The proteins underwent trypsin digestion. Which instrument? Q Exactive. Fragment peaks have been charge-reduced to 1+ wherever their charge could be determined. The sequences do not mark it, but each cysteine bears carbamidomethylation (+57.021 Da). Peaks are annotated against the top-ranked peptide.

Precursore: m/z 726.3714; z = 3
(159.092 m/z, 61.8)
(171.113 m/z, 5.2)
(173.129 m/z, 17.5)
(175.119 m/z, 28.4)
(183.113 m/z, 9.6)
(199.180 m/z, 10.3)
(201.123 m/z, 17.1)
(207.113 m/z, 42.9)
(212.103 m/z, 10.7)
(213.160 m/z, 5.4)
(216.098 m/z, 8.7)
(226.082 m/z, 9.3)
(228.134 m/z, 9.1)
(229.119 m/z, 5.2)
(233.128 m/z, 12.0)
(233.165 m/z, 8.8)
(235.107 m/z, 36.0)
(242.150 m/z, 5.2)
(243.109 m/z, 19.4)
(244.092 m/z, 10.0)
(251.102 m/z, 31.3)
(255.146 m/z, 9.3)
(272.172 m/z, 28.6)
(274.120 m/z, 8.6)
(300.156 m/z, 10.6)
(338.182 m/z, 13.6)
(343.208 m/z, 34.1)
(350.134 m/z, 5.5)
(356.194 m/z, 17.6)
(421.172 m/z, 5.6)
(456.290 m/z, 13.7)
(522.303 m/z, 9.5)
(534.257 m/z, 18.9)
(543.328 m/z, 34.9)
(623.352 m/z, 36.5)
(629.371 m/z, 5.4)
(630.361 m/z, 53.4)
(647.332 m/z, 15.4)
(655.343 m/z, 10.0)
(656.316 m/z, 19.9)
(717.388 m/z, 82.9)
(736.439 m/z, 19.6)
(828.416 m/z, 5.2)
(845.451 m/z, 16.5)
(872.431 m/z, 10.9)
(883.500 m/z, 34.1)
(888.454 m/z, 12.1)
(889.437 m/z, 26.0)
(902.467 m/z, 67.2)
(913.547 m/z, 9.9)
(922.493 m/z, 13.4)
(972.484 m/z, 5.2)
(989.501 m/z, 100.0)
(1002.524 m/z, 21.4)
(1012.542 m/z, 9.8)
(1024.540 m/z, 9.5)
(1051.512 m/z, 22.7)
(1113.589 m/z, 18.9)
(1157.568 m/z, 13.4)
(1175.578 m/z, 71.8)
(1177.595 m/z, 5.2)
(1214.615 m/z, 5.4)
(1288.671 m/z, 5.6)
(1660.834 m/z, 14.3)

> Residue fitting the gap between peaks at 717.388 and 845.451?
The two peaks differ by 128.063; this matches glutamine (Q), residue mass 128.059.

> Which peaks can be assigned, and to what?
y1 at 175.119 | y2 at 272.172 | y3 at 343.208 | y4 at 456.290 | y5 at 543.328 | y6 at 630.361 | y7 at 717.388 | y8 at 845.451 | y9 at 902.467 | y10 at 989.501 | y11 at 1175.578 | y12 at 1288.671 | b2 at 235.107 | b4 at 421.172 | b5 at 534.257 | b6 at 647.332 | b8 at 889.437 | b9 at 1002.524 | y2-NH3 at 255.146 | y8-NH3 at 828.416 | y10-NH3 at 972.484 | y11-H2O at 1157.568 | a2 at 207.113 | internal SI-CO at 173.129 | internal SI-H2O at 183.113 | internal SI at 201.123 | internal QS at 216.098 | internal LN at 228.134 | internal DL at 229.119 | internal QI at 242.150 | internal NQ at 243.109 | internal WS at 274.120 | internal ADL at 300.156 | internal YAD at 350.134 | internal LNQ at 356.194 | immonium W at 159.092

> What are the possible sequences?
  AYADLLNQIWSGQSSSIAPR, probability 0.99

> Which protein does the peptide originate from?
ubiquitinyl hydrolase 1 (NEMVEDRAFT_v1g241051, A7RVV5), residues 343 to 362.